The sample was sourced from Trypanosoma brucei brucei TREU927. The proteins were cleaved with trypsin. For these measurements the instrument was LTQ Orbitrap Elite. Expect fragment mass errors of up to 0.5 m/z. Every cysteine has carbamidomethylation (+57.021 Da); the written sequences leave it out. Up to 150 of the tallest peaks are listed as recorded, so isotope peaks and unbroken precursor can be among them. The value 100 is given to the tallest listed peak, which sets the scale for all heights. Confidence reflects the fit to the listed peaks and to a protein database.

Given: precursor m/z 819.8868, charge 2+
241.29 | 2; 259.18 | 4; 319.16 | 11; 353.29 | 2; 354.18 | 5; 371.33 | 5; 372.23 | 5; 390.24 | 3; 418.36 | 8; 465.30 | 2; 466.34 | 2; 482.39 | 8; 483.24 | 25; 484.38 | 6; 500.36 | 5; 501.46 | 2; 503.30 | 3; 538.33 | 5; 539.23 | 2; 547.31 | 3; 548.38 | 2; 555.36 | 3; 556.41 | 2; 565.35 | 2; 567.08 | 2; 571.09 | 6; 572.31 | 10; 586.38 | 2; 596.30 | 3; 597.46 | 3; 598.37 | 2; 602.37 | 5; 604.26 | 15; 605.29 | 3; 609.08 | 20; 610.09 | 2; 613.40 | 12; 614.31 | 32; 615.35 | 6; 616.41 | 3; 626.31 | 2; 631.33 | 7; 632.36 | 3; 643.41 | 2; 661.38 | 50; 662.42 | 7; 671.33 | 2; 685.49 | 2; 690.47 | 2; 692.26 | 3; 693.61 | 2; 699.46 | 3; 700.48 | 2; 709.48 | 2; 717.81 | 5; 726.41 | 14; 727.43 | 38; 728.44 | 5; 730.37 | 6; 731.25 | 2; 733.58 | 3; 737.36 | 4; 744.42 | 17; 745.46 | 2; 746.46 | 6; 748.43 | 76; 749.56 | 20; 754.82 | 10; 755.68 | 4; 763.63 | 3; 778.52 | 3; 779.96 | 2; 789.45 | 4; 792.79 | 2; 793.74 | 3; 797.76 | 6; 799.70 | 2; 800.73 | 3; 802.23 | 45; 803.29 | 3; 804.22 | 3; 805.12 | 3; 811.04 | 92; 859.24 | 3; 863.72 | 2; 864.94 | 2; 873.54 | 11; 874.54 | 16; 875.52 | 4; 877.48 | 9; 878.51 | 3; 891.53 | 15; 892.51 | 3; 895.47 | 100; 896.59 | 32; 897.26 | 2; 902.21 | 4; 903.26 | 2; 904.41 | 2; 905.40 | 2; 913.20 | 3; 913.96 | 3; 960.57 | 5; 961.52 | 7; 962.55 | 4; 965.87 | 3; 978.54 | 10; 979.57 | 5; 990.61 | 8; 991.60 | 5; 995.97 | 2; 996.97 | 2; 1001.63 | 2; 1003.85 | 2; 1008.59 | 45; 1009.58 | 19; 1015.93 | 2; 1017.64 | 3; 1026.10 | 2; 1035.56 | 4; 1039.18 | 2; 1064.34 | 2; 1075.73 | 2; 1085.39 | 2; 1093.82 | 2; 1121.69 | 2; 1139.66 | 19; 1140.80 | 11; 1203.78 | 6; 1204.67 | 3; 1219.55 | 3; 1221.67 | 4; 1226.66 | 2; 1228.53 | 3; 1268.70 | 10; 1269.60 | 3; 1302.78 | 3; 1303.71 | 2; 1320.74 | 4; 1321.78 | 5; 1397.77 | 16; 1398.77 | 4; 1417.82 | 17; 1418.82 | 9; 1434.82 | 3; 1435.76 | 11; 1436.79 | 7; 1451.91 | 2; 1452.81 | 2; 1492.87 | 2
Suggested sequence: QLEEMLFSGGEVDGK (confidence 99%)
Modifications: none
Precursor mass error: -1.0 ppm
Share of listed intensity explained: 74%
Taxon: Trypanosoma brucei
Precursor neutral mass: 1637.759 Da
Order taken from the database: Q1-L2, G14-K15
Fragment annotation:
319.16 y3
418.36 y4
547.31 y5
604.26 y6
661.38 y7
748.43 y8
895.47 y9
1008.59 y10
1139.66 y11
1268.70 y12
1397.77 y13
371.33 b3
500.36 b4
631.33 b5
744.42 b6
891.53 b7
978.54 b8
1035.56 b9
1221.67 b11
1320.74 b12
1435.76 b13
643.41 y7-H2O
730.37 y8-H2O
877.48 y9-H2O
990.61 y10-H2O
353.29 b3-H2O
354.18 b3-NH3
482.39 b4-H2O
483.24 b4-NH3
613.40 b5-H2O
614.31 b5-NH3
726.41 b6-H2O
727.43 b6-NH3
873.54 b7-H2O
874.54 b7-NH3
960.57 b8-H2O
961.52 b8-NH3
1017.64 b9-H2O
1302.78 b12-H2O
1417.82 b13-H2O
811.04 p-H2O 2+
484.38 b4-NH3 M+1
501.46 b4 M+1
605.29 y6 M+1
615.35 b5-NH3 M+1
632.36 b5 M+1
662.42 y7 M+1
728.44 b6-NH3 M+1
731.25 y8-H2O M+1
745.46 b6 M+1
749.56 y8 M+1
875.52 b7-NH3 M+1
892.51 b7 M+1
896.59 y9 M+1
962.55 b8-NH3 M+1
979.57 b8 M+1
1009.58 y10 M+1
1140.80 y11 M+1
1269.60 y12 M+1
1398.77 y13 M+1
1418.82 b13-H2O M+1
1436.79 b13 M+1